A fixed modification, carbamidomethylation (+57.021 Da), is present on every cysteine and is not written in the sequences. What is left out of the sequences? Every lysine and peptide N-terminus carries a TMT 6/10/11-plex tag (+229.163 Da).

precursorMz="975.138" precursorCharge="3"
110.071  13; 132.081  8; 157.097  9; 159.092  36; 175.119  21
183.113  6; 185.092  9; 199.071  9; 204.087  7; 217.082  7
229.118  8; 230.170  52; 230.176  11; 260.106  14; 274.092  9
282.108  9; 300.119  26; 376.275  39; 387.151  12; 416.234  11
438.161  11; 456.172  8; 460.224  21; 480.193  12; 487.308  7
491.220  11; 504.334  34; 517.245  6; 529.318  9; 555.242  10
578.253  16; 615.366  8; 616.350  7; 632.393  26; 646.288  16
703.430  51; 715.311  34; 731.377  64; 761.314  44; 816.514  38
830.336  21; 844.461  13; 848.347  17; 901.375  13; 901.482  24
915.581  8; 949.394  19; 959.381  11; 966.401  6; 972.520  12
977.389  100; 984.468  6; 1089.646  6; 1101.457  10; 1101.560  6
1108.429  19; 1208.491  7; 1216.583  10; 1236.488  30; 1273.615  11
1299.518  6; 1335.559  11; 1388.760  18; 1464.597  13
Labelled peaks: 376.275 is y1, 504.334 is y2, 632.393 is y3, 703.430 is y4, 816.514 is y5, 915.581 is y6, 1089.646 is y8, 1388.760 is y11, 844.461 is y14 2+, 460.224 is b2, 517.245 is b3, 646.288 is b4, 761.314 is b5, 848.347 is b6, 977.389 is b7, 1108.429 is b8, 1236.488 is b9, 1335.559 is b10, 1464.597 is b11, 487.308 is y2-NH3, 615.366 is y3-NH3, 830.336 is b6-H2O, 959.381 is b7-H2O, 949.394 is a7, 1208.491 is a9, 157.097 is int PS-CO, 185.092 is int PS, 199.071 is int SE-H2O, 217.082 is int SE, 229.118 is int VE, 260.106 is int MQ, 282.108 is int PSD-H2O, 300.119 is int PSD, 387.151 is int PSDS, 230.170 is whole tag
Best candidate: DDGEDSEMQVEAPSDSSVIAQQK 0.99
Mods: only the fixed ones; Chemical formula: C114[13C]8H197N29[15N]2O49S; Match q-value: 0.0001; Protein match: Cleavage and polyadenylation specificity factor subunit 2 (CPSF2, Q9P2I0); Location: 655-677; Species: Homo sapiens; Neutral mass: 2922.392 Da; Order not shown by the fragments: D1-D2, P13-D15

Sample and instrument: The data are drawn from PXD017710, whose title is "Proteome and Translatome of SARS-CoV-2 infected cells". Sample organism: Homo sapiens. Experimental condition: run type: fraction series; material: cells; fraction: 1. Proteins were proteolysed with trypsin. MS instrument: Q Exactive HF | fragmentation: HCD.